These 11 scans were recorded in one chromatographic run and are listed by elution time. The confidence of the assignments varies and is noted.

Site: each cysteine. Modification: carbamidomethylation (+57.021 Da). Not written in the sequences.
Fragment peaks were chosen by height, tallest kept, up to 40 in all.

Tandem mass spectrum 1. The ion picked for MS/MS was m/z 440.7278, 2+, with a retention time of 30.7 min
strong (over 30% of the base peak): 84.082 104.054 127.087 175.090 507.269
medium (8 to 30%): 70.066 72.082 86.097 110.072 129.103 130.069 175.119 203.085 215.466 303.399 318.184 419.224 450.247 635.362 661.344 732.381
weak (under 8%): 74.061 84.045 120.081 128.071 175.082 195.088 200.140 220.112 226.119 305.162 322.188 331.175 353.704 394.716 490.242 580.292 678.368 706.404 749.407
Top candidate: MAK(+43.01)GGAFR
Confidence: 75%
Runners-up: (+43.01)-MAKGGAFR (10%)
Neutral mass: 879.441 Da
Matched peaks for the leading candidate: 104.054: Imm-M; 120.081: Imm-F; 175.090: a(2); 175.119: y(1); 203.085: b(2); 305.162: y(2)-NH3; 322.188: y(2); 331.175: y(6)-NH3^2; 450.247: y(4); 490.242: y(5)-NH3; 507.269: y(5); 661.344: y(6)-NH3; 678.368: y(6); 732.381: y(7)-NH3; 749.407: y(7)

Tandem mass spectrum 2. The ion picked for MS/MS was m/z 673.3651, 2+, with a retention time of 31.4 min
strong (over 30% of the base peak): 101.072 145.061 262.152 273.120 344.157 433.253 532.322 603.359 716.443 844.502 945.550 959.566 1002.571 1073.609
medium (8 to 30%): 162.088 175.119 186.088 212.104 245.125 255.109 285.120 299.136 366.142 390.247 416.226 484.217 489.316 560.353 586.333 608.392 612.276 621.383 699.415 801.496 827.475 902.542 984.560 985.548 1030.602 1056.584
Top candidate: SGQAGTQIAVK(+43.01)SR
Confidence: 90%
Modifications: carbamylation on K11
Calculated mass: 1344.7110 Da
Precursor mass error: +3.5 ppm
Cleavages seen: 11 of 12
Neutral mass: 1344.716 Da
Matched peaks: 101.072: Imm-Q; 145.061: b(2); 175.119: y(1); 186.088: GQ internal; 245.125: a(3); 255.109: b(3)-H2O; 262.152: y(2); 273.120: b(3); 344.157: b(4); 416.226: y(3)-NH3; 433.253: y(3); 484.217: b(6)-H2O; 532.322: y(4); 586.333: y(5)-NH3; 603.359: y(5); 612.276: b(7)-H2O; 699.415: y(6)-NH3; 716.443: y(6); 827.475: y(7)-NH3; 844.502: y(7); 945.550: y(8); 984.560: y(9)-H2O; 985.548: y(9)-NH3; 1002.571: y(9); 1056.584: y(10)-NH3; 1073.609: y(10)

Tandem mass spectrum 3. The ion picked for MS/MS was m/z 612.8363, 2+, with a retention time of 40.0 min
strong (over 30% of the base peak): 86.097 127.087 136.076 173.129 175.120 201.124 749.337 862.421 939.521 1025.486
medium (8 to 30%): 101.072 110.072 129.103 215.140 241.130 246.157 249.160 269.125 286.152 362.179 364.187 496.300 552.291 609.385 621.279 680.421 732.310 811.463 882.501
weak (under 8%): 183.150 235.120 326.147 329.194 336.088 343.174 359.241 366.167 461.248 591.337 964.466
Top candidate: NK(+43.01)GAMAIHIAR
Confidence: 80%
Runners-up: (+43.01)-NKGAMAIHIAR (5%)
Neutral mass: 1223.658 Da
Matched peaks for the leading candidate: 86.097: Imm-L/I; 110.072: Imm-H; 175.120: y(1); 246.157: y(2); 269.125: b(2)-NH3; 286.152: b(2); 326.147: b(3)-NH3; 343.174: b(3); 359.241: y(3); 496.300: y(4); 609.385: y(5); 680.421: y(6); 811.463: y(7); 882.501: y(8); 939.521: y(9)

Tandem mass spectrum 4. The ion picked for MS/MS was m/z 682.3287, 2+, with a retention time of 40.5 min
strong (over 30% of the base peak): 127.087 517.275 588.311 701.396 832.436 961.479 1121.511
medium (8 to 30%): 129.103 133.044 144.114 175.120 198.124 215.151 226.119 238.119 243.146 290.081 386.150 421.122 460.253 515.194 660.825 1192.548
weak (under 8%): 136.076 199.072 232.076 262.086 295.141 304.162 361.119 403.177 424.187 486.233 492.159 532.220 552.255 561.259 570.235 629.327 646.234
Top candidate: K(+43.01)ACEMIAGGVER
Confidence: 70%
Runners-up: (+43.01)-KACEMIAGGVER (15%)
Neutral mass: 1362.643 Da
Matched peaks for the leading candidate: 133.044: Imm-C(cam); 144.114: a(1); 175.120: y(1); 215.151: a(2); 226.119: b(2)-NH3; 232.076: AC internal; 243.146: b(2); 262.086: CE-CO internal; 290.081: CE internal; 304.162: y(2); 361.119: ACE internal; 386.150: b(3)-NH3; 403.177: b(3); 421.122: CEM internal; 460.253: y(4); 492.159: ACEM internal; 515.194: b(4)-NH3; 517.275: y(5); 532.220: b(4); 552.255: y(10)-H2O^2; 561.259: y(10)^2; 588.311: y(6); 646.234: b(5)-NH3; 701.396: y(7); 832.436: y(8); 961.479: y(9); 1121.511: y(10); 1192.548: y(11)

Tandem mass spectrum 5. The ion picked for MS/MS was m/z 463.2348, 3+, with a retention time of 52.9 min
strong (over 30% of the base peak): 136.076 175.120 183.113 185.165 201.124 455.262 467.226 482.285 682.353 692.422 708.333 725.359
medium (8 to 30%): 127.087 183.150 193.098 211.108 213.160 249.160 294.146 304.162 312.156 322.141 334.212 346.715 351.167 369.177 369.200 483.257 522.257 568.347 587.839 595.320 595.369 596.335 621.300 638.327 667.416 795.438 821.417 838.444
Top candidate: EVTGYISK(+43.01)YER
Confidence: 90%
Modifications: carbamylation on K8
Calculated mass: 1386.6779 Da
Precursor mass error: +3.3 ppm
Cleavages seen: 6 of 10
Neutral mass: 1386.683 Da
Matched peaks: 136.076: Imm-Y; 175.120: y(1); 201.124: a(2); 211.108: b(2)-H2O; 304.162: y(2); 312.156: b(3)-H2O; 322.141: TGY internal; 369.177: b(4)-H2O; 467.226: y(3); 621.300: y(4)-NH3; 638.327: y(4); 708.333: y(5)-NH3; 725.359: y(5); 821.417: y(6)-NH3; 838.444: y(6)

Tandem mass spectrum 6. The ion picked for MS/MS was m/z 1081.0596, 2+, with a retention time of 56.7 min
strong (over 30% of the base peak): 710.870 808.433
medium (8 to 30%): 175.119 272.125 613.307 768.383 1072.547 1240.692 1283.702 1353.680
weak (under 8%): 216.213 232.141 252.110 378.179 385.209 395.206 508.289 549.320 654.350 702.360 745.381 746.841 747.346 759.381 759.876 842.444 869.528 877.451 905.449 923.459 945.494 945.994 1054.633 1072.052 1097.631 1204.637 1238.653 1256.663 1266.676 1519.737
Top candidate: AAEIIQN(+0.98)NLNRDSNVIYGR
Confidence: 95%
Modifications: deamidation on N7
Calculated mass: 2160.0923 Da
Precursor mass error: +5.7 ppm
Cleavages seen: 10 of 18
Neutral mass: 2160.105 Da
Matched peaks: 175.119: y(1); 232.141: y(2); 272.125: b(3); 378.179: y(3)-NH3; 385.209: b(4); 395.206: y(3); 508.289: y(4); 702.360: y(12)-NH3^2; 710.870: y(12)^2; 759.381: y(13)-H2O^2; 759.876: y(13)-NH3^2; 768.383: y(13)^2; 808.433: y(7); 905.449: y(8)-H2O; 923.459: y(8); 945.494: y(16)^2; 945.994: y(16)^2 iso1; 1072.052: parent-H2O^2; 1072.547: parent-NH3^2; 1238.653: b(11); 1353.680: b(12)

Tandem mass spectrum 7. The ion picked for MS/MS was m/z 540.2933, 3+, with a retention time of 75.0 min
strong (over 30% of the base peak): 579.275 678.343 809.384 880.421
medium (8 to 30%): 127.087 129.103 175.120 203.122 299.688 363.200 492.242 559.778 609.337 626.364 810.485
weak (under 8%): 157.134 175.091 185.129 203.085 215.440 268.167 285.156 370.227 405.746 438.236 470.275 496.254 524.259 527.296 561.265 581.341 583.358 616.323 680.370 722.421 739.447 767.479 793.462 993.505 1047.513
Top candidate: IGK(+43.01)QGVIAMVSESTR
Confidence: 55%
Runners-up: (+43.01)-IGKQGVIAMVSESTR (25%)
Neutral mass: 1617.858 Da
Matched peaks for the leading candidate: 157.134: IA-CO internal; 175.091: AM-CO internal; 175.120: y(1); 185.129: IA internal; 203.085: AM internal; 285.156: QGV internal; 363.200: y(3); 370.227: b(7)^2; 405.746: b(8)^2; 470.275: b(4); 492.242: y(4); 527.296: b(5); 561.265: y(5)-H2O; 579.275: y(5); 609.337: b(6)-NH3; 626.364: b(6); 678.343: y(6); 722.421: b(7)-NH3; 739.447: b(7); 793.462: b(8)-NH3; 809.384: y(7); 810.485: b(8); 880.421: y(8); 993.505: y(9)

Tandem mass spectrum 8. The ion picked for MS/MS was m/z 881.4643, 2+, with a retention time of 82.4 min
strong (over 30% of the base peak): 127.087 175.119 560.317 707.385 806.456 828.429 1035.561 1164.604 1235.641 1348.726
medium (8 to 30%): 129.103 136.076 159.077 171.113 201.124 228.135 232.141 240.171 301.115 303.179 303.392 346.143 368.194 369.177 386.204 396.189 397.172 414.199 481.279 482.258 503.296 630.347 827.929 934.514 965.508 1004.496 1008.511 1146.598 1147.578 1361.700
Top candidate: LGGN(+0.98)ALAETQVFGSIAGR
Confidence: 95%
Modifications: deamidation on N4
Calculated mass: 1760.9057 Da
Precursor mass error: +4.7 ppm
Cleavages seen: 14 of 17
Neutral mass: 1760.914 Da
Matched peaks: 171.113: b(2); 175.119: y(1); 201.124: SI internal; 228.135: b(3); 232.141: y(2); 301.115: GGN(+0.98)A internal; 303.179: y(3); 386.204: a(5); 396.189: b(5)-H2O; 397.172: b(5)-NH3; 414.199: b(5); 503.296: y(5); 560.317: y(6); 707.385: y(7); 806.456: y(8); 934.514: y(9); 1035.561: y(10); 1146.598: y(11)-H2O; 1147.578: y(11)-NH3; 1164.604: y(11); 1235.641: y(12); 1348.726: y(13)

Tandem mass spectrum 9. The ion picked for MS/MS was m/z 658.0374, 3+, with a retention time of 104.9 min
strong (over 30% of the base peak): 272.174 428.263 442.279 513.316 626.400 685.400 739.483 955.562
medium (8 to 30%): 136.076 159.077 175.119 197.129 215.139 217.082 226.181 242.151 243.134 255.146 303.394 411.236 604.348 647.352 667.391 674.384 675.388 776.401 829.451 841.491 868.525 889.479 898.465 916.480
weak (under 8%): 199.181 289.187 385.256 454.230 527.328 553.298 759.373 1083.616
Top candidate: SALK(+43.01)GFELQSEIIAGIPR
Confidence: 90%
Modifications: carbamylation on K4
Calculated mass: 1971.0789 Da
Precursor mass error: +5.8 ppm
Cleavages seen: 13 of 17
Neutral mass: 1971.090 Da
Matched peaks: 159.077: b(2); 175.119: y(1); 215.139: EL-CO internal; 217.082: SE internal; 242.151: LQ internal; 243.134: EL internal; 255.146: y(2)-NH3; 272.174: y(2); 385.256: y(3); 442.279: y(4); 513.316: y(5); 626.400: y(6); 647.352: b(6); 739.483: y(7); 759.373: b(7)-NH3; 776.401: b(7); 868.525: y(8); 889.479: b(8); 955.562: y(9); 1083.616: y(10)

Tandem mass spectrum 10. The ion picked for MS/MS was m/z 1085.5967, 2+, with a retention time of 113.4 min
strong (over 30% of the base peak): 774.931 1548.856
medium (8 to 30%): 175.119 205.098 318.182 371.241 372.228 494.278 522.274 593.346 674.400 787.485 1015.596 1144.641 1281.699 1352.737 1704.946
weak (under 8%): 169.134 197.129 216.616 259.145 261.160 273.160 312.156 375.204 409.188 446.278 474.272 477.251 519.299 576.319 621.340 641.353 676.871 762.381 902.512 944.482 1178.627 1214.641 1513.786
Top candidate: GFLFGVPVAHELDIGFVPVR picked at isotope +1
Confidence: 90%
Modifications: none
Calculated mass: 2168.1782 Da
Cleavages seen: 14 of 19
Neutral mass: 2169.179 Da (M+1 peak)
Matched peaks: 169.134: VP-CO internal; 175.119: y(1); 197.129: VP internal; 205.098: b(2); 261.160: FL internal; 318.182: b(3); 371.241: y(3); 494.278: a(5); 522.274: b(5); 593.346: a(6); 621.340: b(6); 641.353: y(11)^2; 674.400: y(6); 676.871: y(12)^2; 774.931: y(14)^2; 787.485: y(7); 902.512: y(8); 1015.596: y(9); 1144.641: y(10); 1281.699: y(11); 1352.737: y(12); 1548.856: y(14); 1704.946: y(16)

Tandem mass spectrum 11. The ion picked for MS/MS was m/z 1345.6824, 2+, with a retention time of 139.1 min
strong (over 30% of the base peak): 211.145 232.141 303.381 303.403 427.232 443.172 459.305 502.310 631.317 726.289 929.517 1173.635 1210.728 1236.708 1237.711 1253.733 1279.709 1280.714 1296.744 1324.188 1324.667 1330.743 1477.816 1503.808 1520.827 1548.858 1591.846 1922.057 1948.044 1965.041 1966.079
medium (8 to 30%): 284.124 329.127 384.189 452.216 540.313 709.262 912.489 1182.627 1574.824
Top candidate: APDPACNPYLAFTVMLAAGLDGVK(+43.01)R
Confidence: 25%
Neutral mass: 2689.350 Da
Matched peaks: 284.124: b(3); 329.127: PAC internal; 443.172: PACN internal; 452.216: b(5); 502.310: y(4); 709.262: b(7)-NH3; 726.289: b(7); 912.489: y(9)-NH3; 929.517: y(9); 1173.635: y(11); 1503.808: y(14)-NH3; 1520.827: y(14); 1574.824: y(15)-NH3; 1591.846: y(15); 1948.044: y(18)-NH3; 1965.041: y(18)

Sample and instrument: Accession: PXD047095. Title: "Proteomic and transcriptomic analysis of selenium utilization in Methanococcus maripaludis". This sample is of Methanococcus maripaludis origin. Sample conditions: strain: JJ (DSM 2067); genome: CP026606; material: cells; medium: McSe medium. The protease used was trypsin. Instrument: Q Exactive (fragmentation by HCD).